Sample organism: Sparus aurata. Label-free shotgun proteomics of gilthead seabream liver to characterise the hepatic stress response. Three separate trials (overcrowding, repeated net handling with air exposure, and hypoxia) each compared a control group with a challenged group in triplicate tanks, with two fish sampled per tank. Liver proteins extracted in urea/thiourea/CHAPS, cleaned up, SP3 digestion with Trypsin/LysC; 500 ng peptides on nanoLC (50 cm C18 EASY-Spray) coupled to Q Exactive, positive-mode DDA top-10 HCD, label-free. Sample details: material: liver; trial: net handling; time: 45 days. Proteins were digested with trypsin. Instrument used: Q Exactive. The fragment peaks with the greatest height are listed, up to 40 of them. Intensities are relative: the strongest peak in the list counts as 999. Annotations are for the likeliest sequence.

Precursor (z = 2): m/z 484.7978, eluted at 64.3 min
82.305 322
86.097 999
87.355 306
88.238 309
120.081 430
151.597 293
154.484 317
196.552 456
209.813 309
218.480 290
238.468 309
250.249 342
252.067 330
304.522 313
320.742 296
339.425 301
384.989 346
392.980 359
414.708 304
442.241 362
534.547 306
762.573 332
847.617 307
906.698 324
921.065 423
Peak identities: 442.241 is b4, 86.097 is immonium L/I
Rank 1: RADVIPGLK [0.60]
Precursor neutral mass: 967.581 Da